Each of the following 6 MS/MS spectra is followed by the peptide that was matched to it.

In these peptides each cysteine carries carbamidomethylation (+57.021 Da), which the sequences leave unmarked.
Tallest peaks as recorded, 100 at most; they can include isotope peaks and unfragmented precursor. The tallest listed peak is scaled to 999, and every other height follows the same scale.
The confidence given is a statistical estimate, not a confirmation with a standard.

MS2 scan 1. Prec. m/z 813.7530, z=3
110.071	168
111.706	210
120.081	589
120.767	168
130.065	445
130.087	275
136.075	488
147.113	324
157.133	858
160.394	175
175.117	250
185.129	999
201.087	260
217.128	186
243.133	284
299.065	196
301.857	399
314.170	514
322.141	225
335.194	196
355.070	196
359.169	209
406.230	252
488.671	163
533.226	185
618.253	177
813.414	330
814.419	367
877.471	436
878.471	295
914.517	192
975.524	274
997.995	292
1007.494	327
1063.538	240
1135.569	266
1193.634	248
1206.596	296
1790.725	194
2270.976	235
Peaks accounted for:
ion	m/z
y1	147.113
y3	335.194
y4	406.230
y8	877.471
y10	1135.569
y11	1206.596
y19++	1063.538
b2	185.129
b3	314.170
y1-NH3	130.087
y18-H2O++	997.995
a2	157.133
internal-AE	201.087
internal-EL	243.133
internal-PFN	359.169
immonium H	110.071
immonium F	120.081
y8 isotope	878.471
Candidate peptides:
#1 LAELEVQAHELAEEPFNLASTK	high
Mass error: +1.7 ppm
Share of listed intensity explained: 55%
Cleavages seen: 8 of 21
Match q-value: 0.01
Observed mass: 2438.237 Da

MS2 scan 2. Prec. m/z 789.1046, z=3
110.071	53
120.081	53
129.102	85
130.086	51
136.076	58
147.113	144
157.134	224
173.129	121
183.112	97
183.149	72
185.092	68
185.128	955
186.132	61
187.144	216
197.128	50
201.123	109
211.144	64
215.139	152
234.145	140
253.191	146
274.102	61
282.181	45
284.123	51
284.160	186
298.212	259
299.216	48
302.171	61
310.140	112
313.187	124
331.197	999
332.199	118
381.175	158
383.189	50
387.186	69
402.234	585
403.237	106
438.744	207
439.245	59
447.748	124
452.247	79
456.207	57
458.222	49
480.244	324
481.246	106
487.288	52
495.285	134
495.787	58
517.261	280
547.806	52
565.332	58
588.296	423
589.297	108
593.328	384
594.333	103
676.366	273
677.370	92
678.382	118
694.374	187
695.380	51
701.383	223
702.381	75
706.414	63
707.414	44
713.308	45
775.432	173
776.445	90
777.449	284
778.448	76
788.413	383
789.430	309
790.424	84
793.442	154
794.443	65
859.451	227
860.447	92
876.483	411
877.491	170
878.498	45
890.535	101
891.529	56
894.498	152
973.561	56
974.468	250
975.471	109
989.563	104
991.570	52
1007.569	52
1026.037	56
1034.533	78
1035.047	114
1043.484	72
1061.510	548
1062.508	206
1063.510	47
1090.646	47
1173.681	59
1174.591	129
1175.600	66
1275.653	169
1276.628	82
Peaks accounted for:
ion	m/z
y1	147.113
y2	234.145
y3	331.197
y4	402.234
y5	517.261
y6	588.296
y7	701.383
y9	859.451
y10	974.468
y11	1061.510
y12	1174.591
y13	1275.653
y21++	1034.533
b2	185.128
b3	298.212
b7	678.382
b8	777.449
b9	890.535
b10	991.570
b11	1090.646
y1-H2O	129.102
y1-NH3	130.086
y3-H2O	313.187
b10-H2O	973.561
b12-H2O	1173.681
a2	157.134
internal-TV-CO	173.129
internal-TV-H2O	183.112
internal-LP-CO	183.149
internal-PS	185.092
internal-LT-CO	187.144
internal-LT-H2O	197.128
internal-TV	201.123
internal-LP	211.144
internal-LT	215.139
internal-SDA	274.102
internal-ALP	282.181
internal-PDA	284.123
internal-TVT-H2O	284.160
internal-TVT	302.171
internal-PPD	310.140
internal-PPDA	381.175
internal-PDAV	383.189
internal-LSDA	387.186
internal-PPDAV	480.244
internal-PPDAVL	593.328
b2 isotope	186.132
b3 isotope	299.216
y3 isotope	332.199
y4 isotope	403.237
internal-PPDAV isotope	481.246
y6 isotope	589.297
internal-PPDAVL isotope	594.333
y7 isotope	702.381
b8 isotope	778.448
y9 isotope	860.447
y10 isotope	975.471
y11 isotope	1062.508
y11 2nd isotope	1063.510
y12 isotope	1175.600
Candidate peptides:
#1 IALPPDAVLTVTLSDASLADAPSK	very high
Mass error: +5.6 ppm
Share of listed intensity explained: 69%
Cleavages seen: 18 of 23
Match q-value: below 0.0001
Observed mass: 2364.292 Da

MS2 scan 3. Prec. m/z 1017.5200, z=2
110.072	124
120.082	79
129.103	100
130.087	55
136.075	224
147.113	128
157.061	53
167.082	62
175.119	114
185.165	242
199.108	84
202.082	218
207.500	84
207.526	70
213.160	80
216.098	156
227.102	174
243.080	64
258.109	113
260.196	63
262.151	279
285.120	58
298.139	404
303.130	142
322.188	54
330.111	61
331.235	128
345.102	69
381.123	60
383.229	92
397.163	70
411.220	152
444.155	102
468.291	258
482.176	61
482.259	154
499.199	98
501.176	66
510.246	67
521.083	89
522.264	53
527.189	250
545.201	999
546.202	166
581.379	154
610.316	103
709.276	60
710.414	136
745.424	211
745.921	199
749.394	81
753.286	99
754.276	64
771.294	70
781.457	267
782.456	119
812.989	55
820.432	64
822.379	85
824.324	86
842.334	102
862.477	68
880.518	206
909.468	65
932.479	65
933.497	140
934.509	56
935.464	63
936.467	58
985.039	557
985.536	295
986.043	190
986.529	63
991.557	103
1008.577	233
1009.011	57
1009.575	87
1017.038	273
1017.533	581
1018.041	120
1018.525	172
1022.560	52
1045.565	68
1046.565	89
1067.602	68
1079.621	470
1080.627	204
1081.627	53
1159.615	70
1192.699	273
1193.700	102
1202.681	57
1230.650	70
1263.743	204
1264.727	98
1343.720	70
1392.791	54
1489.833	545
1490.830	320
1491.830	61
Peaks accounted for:
ion	m/z
y1	147.113
y2	260.196
y3	331.235
y4	468.291
y5	581.379
y6	710.414
y7	781.457
y8	880.518
y9	1008.577
y10	1079.621
y11	1192.699
y12	1263.743
y13	1392.791
y14	1489.833
y14++	745.424
b2	243.080
b3	330.111
b4	444.155
b5	545.201
b7	771.294
b8	842.334
y1-H2O	129.103
y1-NH3	130.087
y9-NH3	991.557
b5-H2O	527.189
b7-H2O	753.286
b7-NH3	754.276
b8-H2O	824.324
b18-H2O++	935.464
precursor-NH3++	1009.011
internal-TP	199.108
internal-SN	202.082
internal-NT	216.098
internal-PE	227.102
internal-SNT-H2O	285.120
internal-PEA	298.139
internal-SNT	303.130
internal-LHA	322.188
internal-PEAL	411.220
internal-PEALA	482.259
internal-PEALAQ	610.316
immonium H	110.072
b5 isotope	546.202
y14++ isotope	745.921
y7 isotope	782.456
y9 isotope	1009.575
y10 isotope	1080.627
y10 2nd isotope	1081.627
y11 isotope	1193.700
y14 isotope	1490.830
y14 2nd isotope	1491.830
Candidate peptides:
#1 [Gln->pyro-Glu]-QMSNTPEALAQVAELHALK	very high
Mass error: +0.1 ppm
Share of listed intensity explained: 60%
Cleavages seen: 17 of 18
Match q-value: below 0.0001
Observed mass: 2033.025 Da

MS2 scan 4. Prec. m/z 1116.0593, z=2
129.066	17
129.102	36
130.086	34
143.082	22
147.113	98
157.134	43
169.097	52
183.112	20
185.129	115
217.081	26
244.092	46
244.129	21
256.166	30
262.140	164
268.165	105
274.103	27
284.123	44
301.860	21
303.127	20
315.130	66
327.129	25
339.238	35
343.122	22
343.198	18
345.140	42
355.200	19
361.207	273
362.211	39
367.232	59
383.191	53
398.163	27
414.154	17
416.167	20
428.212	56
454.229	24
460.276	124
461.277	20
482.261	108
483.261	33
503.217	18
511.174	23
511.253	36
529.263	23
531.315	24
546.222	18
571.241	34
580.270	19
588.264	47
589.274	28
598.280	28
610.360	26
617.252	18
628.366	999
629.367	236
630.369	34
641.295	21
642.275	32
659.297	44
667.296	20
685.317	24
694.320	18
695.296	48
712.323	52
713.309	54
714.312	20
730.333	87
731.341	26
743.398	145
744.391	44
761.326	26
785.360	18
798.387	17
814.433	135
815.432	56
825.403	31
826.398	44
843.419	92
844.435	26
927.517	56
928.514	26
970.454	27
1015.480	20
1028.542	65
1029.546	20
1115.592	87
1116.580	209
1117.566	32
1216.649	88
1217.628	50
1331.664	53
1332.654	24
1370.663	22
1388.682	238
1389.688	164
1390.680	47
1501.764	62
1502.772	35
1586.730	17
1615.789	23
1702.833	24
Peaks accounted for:
ion	m/z
y1	147.113
y2	262.140
y3	361.207
y4	460.276
y5	531.315
y6	628.366
y7	743.398
y8	814.433
y9	927.517
y10	1028.542
y12	1216.649
y13	1331.664
y14	1388.682
y15	1501.764
y16	1615.789
y17	1702.833
b2	185.129
b3	256.166
b5	428.212
b6	529.263
b8	730.333
b9	843.419
b11	1015.480
y1-H2O	129.102
y1-NH3	130.086
y2-H2O	244.129
y3-H2O	343.198
y6-H2O	610.360
y14-H2O	1370.663
b6-H2O	511.253
b7-H2O	598.280
b8-H2O	712.323
b8-NH3	713.309
b9-H2O	825.403
b9-NH3	826.398
b17-NH3	1586.730
a2	157.134
internal-AG	129.066
internal-AA	143.082
internal-PA	169.097
internal-DT	217.081
internal-AGD	244.092
internal-PAV	268.165
internal-GDT	274.103
internal-ADP	284.123
internal-TSN	303.127
internal-AAGD	315.130
internal-AGDT	345.140
internal-PAVV	367.232
internal-DPAV	383.191
internal-PAVVD	482.261
y3 isotope	362.211
y4 isotope	461.277
internal-PAVVD isotope	483.261
y6 isotope	629.367
y6 2nd isotope	630.369
b8-NH3 isotope	714.312
b8 isotope	731.341
y8 isotope	815.432
y9 isotope	928.514
y10 isotope	1029.546
y14 isotope	1389.688
y14 2nd isotope	1390.680
y15 isotope	1502.772
Candidate peptides:
#1 IAAGDTSNLGDTSTLADPAVVDK	very high
Mass error: +3.4 ppm
Share of listed intensity explained: 80%
Cleavages seen: 19 of 22
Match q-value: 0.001
Observed mass: 2230.104 Da

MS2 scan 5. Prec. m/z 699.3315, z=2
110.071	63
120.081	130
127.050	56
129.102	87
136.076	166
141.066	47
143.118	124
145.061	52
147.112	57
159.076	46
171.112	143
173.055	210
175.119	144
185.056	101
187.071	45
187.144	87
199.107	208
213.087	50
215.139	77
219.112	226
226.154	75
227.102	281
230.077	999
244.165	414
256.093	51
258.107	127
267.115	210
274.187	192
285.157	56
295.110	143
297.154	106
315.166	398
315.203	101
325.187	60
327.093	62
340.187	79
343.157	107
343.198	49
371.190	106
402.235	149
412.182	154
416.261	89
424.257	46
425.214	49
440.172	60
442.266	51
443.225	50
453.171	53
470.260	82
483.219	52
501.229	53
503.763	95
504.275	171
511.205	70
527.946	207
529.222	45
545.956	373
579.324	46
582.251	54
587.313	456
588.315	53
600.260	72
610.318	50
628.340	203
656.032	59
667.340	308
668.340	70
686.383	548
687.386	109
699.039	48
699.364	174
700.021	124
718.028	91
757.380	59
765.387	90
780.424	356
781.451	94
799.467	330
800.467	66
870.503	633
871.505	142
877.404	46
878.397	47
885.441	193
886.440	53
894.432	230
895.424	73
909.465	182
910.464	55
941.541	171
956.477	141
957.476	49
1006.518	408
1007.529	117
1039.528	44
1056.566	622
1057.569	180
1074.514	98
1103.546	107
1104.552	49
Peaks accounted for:
ion	m/z
y1	175.119
y3	416.261
y5	628.340
y6	757.380
y8	885.441
y8++	443.225
y9	956.477
y10	1103.546
b2	295.110
a2	267.115
immonium F	120.081
immonium Y	136.076
y8 isotope	886.440
y9 isotope	957.476
y10 isotope	1104.552
Candidate peptides:
#1 YMFAGAEPDIQR	high
Mass error: +2.8 ppm
Share of listed intensity explained: 12%
Cleavages seen: 7 of 11
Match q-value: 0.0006
Observed mass: 1396.648 Da

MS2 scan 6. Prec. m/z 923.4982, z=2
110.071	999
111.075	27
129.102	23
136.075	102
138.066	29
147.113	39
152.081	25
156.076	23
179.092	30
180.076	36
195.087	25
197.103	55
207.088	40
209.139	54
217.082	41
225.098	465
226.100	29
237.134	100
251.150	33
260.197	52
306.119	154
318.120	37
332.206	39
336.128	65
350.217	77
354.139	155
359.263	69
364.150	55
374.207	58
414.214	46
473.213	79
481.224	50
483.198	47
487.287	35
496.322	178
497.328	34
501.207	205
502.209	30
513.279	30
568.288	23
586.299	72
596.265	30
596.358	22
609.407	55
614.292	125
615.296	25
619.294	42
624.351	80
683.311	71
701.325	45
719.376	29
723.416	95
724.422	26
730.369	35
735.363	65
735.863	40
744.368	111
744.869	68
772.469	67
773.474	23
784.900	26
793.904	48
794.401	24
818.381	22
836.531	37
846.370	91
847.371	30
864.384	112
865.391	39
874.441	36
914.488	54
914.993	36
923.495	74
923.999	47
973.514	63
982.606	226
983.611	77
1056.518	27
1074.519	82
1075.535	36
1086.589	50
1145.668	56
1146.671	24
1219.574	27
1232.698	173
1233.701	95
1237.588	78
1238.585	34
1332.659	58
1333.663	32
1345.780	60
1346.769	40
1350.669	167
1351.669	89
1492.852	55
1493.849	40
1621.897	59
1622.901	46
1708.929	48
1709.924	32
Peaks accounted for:
ion	m/z
y1	147.113
y2	260.197
y3	359.263
y4	496.322
y5	609.407
y6	772.469
y8	982.606
y9	1145.668
y10	1232.698
y11	1345.780
y12	1492.852
y13	1621.897
y14	1708.929
b2	225.098
b3	354.139
b4	501.207
b5	614.292
b6	701.325
b7	864.384
b8++	481.224
b9	1074.519
b10	1237.588
b10++	619.294
b11	1350.669
b12++	744.368
b13++	793.904
y1-H2O	129.102
b2-H2O	207.088
b3-H2O	336.128
b4-H2O	483.198
b6-H2O	683.311
b7-H2O	846.370
b9-H2O	1056.518
b10-H2O	1219.574
b11-H2O	1332.659
b12-H2O++	735.363
b13-H2O++	784.900
a2	197.103
a4	473.213
a5	586.299
precursor-H2O++	914.488
precursor++	923.495
internal-HV-CO	209.139
internal-SE	217.082
internal-HV	237.134
internal-LH	251.150
internal-LHV	350.217
internal-SEF	364.150
internal-YPI	374.207
internal-YLH	414.214
internal-PIYL	487.287
internal-YLHV	513.279
internal-PIYLH	624.351
internal-PIYLHV	723.416
immonium H	110.071
immonium Y	136.075
immonium H isotope	111.075
b2 isotope	226.100
y4 isotope	497.328
b4 isotope	502.209
b5 isotope	615.296
internal-PIYLHV isotope	724.422
b12-H2O++ isotope	735.863
b12++ isotope	744.869
y6 isotope	773.474
b13++ isotope	794.401
b7-H2O isotope	847.371
b7 isotope	865.391
precursor-H2O++ isotope	914.993
precursor++ isotope	923.999
y8 isotope	983.611
y9 isotope	1146.671
y10 isotope	1233.701
b10 isotope	1238.585
b11-H2O isotope	1333.663
b11 isotope	1351.669
y12 isotope	1493.849
y13 isotope	1622.901
y14 isotope	1709.924
Candidate peptides:
#1 HSEFISYPIYLHVLK	very high
Mass error: -0.4 ppm
Share of listed intensity explained: 89%
Cleavages seen: 14 of 14
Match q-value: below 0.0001
Observed mass: 1844.982 Da

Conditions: Enzyme used for proteolysis: trypsin. Fragmentation: HCD; instrument: Q Exactive.